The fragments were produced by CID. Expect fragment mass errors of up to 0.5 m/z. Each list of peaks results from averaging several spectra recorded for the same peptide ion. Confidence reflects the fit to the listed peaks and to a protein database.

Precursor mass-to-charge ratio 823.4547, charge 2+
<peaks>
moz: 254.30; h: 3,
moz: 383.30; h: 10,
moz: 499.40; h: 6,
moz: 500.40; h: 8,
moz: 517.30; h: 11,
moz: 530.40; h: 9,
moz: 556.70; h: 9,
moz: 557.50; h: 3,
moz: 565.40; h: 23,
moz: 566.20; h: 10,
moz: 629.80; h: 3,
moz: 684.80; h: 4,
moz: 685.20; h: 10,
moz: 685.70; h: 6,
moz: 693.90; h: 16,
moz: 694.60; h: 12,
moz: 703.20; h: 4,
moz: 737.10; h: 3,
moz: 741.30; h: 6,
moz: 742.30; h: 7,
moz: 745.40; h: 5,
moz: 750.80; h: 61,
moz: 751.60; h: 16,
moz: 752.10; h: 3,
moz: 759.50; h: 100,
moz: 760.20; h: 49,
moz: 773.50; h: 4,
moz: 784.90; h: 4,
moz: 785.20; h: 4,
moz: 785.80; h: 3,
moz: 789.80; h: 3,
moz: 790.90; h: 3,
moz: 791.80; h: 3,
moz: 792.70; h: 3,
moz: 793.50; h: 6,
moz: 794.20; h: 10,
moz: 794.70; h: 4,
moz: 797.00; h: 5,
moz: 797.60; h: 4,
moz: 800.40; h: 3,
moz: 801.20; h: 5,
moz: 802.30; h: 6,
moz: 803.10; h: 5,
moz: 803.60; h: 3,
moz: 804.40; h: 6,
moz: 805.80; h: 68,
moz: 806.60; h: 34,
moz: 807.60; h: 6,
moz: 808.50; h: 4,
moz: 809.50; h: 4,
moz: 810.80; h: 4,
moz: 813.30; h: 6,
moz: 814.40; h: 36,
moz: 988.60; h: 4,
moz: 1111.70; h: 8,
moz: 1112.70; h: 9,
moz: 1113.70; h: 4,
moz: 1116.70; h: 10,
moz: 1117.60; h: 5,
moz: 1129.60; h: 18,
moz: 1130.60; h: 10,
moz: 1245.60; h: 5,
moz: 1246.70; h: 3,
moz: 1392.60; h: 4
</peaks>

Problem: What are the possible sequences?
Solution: RPFEKSRLDQELK (0.99)

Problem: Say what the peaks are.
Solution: 517.30 is y4, 988.60 is y8, 1116.70 is y9, 1245.60 is y10, 254.30 is b2, 530.40 is b4, 1129.60 is b9, 565.40 is b9++, 693.90 is b11++, 750.80 is b12++, 499.40 is y4-H2O, 500.40 is y4-NH3, 383.30 is b3-H2O, 1111.70 is b9-H2O, 1112.70 is b9-NH3, 814.40 is prec-H2O++, 1113.70 is b9-NH3 13C, 1117.60 is y9 13C, 1130.60 is b9 13C, 1246.70 is y10 13C

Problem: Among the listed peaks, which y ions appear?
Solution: y4, y8, y9 and y10.

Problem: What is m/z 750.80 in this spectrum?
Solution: m/z 750.80 = b12++; the first 12 residues (RPFEKSRLDQEL), charge 2+.